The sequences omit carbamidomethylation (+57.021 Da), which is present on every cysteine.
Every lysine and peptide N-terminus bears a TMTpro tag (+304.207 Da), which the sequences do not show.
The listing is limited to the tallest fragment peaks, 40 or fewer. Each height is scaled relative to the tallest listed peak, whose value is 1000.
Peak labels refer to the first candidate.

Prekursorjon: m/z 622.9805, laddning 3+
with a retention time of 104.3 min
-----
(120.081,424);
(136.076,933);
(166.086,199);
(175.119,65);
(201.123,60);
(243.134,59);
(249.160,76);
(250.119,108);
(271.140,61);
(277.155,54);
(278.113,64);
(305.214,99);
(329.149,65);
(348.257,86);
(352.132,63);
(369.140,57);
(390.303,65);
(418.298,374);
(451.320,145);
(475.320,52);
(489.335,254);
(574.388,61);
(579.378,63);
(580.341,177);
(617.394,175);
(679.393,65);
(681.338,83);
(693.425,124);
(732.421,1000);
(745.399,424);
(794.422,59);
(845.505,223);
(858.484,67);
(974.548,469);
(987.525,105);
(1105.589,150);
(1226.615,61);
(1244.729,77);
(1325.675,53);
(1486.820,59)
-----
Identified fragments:
732.421  b4
136.076  immonium Y
974.548  b6
120.081  immonium F
418.298  b1
489.335  b2
845.505  b5
166.086  y1
617.394  b3
1105.589  b7
250.119  int. NY-28
305.214  intact tag
390.303  a1
329.149  y2
278.113  int. NY
352.132  int. MYG
271.140  int. GVN
243.134  int. LE
1325.675  b9
Leading candidate: IAQDLEMYGVNYF (very strong, 99%)
Elemental formula: C80[13C]7H128N16[15N]2O25S | Measured neutral mass: 1865.920 Da | Termini: one end was not made by the enzyme | Order taken from the database: Y8-G9, V10-N11

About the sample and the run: Taxonomy: Rattus norvegicus. Conditions of this sample: material: hippocampus; time: aged (70 weeks old at start); tmt mix: ethanol gavage and water gavage rats; fraction: 24. Protein cleavage by trypsin. Recorded on Q Exactive HF.